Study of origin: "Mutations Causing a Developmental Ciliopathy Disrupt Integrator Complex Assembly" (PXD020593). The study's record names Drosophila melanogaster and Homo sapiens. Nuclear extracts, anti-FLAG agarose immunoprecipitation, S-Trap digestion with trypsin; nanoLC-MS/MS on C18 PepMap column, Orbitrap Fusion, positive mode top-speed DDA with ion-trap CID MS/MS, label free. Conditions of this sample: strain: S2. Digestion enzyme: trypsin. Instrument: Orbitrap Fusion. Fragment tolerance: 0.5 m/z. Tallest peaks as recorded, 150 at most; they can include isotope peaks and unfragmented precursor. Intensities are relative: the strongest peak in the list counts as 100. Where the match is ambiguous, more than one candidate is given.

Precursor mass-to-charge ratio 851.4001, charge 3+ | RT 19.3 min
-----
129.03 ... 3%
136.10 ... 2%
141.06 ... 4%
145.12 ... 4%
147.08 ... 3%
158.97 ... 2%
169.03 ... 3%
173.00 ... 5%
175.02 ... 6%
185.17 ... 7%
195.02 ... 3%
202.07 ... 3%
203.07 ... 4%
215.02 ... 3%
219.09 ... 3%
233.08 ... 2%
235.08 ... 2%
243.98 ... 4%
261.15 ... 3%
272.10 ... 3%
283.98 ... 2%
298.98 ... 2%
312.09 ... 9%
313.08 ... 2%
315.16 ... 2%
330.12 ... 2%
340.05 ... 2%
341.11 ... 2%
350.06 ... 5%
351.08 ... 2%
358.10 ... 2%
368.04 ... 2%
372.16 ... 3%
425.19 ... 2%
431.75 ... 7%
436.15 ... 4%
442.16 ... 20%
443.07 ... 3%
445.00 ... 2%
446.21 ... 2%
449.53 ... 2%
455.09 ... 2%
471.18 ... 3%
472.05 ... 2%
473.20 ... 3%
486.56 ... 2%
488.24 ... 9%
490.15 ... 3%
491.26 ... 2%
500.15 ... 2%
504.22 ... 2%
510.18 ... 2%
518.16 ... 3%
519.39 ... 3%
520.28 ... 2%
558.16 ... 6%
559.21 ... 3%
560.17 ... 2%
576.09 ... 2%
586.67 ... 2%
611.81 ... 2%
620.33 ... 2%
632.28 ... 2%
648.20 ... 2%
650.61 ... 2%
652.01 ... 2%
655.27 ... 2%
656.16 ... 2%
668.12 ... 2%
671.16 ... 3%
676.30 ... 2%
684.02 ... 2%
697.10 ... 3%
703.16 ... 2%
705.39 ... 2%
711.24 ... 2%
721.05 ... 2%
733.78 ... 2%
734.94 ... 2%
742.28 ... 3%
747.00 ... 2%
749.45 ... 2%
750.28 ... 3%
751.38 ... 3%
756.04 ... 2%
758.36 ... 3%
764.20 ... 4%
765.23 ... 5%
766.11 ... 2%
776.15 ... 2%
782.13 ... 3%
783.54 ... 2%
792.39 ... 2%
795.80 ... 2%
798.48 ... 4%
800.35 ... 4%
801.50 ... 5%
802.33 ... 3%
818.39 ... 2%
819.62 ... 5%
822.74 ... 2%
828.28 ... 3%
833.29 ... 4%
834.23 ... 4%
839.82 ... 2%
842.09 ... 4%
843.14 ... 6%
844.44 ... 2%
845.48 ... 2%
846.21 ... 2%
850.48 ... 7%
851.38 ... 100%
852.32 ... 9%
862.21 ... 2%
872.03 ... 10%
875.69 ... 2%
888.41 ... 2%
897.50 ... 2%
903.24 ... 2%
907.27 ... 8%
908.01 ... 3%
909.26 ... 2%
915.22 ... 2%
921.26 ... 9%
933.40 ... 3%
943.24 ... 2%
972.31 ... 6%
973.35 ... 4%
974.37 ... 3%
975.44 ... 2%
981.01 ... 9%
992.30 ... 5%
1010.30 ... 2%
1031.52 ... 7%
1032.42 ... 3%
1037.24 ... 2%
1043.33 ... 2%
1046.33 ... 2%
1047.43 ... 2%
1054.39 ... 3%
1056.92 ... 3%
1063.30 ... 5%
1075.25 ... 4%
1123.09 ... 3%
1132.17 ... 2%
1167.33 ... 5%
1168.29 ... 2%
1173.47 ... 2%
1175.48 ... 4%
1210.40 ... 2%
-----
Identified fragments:
mz,ion
442.16,y4
872.03,y16^2+
981.01,y18^2+
907.27,y17^2+
1031.52,y19^2+
185.17,b2-H2O
1075.25,y20^2+
203.07,b2
443.07,y4 M+1
897.50,b9
1132.17,y21^2+
Top hit: TTSNSTFASQATDSDERPVDPLGR
Match confidence: 0.99
Monoisotopic mass: 2551.1787 Da | Share of listed intensity explained: 13% | Backbone bonds with an ion: 9 of 23 | From protein: FI05912p (Dmel\CG4853, A1ZAU6) | Taxon: Drosophila melanogaster | Precursor neutral mass: 2551.178 Da | Residues whose order the peaks leave open: Q10-D20, P21-R24